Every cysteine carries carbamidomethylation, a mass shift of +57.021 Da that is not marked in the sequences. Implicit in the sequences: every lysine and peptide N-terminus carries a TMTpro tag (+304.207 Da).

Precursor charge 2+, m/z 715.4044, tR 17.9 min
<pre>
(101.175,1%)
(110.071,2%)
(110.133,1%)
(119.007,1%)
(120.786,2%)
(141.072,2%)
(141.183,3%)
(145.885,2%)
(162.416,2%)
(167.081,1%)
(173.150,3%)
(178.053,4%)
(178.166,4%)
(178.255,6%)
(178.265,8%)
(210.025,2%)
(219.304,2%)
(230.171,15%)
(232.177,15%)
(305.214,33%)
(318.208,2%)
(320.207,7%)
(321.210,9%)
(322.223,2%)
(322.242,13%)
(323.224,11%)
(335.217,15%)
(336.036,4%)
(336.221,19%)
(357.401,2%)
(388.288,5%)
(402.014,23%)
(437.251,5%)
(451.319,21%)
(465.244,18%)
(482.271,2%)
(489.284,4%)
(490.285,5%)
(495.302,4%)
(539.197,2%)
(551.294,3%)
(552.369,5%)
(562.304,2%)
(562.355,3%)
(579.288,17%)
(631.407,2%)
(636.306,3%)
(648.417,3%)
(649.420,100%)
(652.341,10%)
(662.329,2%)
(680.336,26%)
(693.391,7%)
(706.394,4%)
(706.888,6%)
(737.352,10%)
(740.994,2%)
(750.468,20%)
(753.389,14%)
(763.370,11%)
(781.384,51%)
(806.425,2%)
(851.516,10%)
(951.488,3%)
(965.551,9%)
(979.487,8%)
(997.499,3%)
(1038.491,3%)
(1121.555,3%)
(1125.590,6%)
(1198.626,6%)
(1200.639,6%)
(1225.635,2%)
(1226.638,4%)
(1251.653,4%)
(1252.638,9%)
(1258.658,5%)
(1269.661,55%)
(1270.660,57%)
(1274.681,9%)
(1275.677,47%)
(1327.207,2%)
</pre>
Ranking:
- CNTTPTK 0.99
Modified residues: only the fixed ones
Chemical formula: C48[13C]14H106N12[15N]4O19S
Monoisotopic mass: 1428.7892 Da
Precursor mass error: +3.5 ppm
Source protein: Titin (Ttn, A2ASS6)
Location: 31871-31877
Stretches of unproven order: none
Ion assignments: y3+ at 649.420, b4+ at 781.384, cleaved tag at 305.214, b3+ at 680.336, y1+ at 451.319, y4+ at 750.468, b1+ at 465.244, b2+ at 579.288, a4+ at 753.389, b4-H2O+ at 763.370, y5+ at 851.516, a3+ at 652.341, y6+ at 965.551, b6+ at 979.487, p-NH3++ at 706.888, a1+ at 437.251, y2+ at 552.369, p-H2O++ at 706.394, a2+ at 551.294, a6+ at 951.488, b3-H2O+ at 662.329, y3-H2O+ at 631.407

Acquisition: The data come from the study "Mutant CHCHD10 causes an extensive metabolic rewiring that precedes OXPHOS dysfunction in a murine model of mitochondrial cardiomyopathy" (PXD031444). The specimen is from Mus musculus. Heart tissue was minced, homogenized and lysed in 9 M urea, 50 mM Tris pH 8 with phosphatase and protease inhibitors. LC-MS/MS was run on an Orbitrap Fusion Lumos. Sample details: material: heart. The protein sample was treated with trypsin for digestion. Run on Orbitrap Fusion Lumos, fragmented with HCD.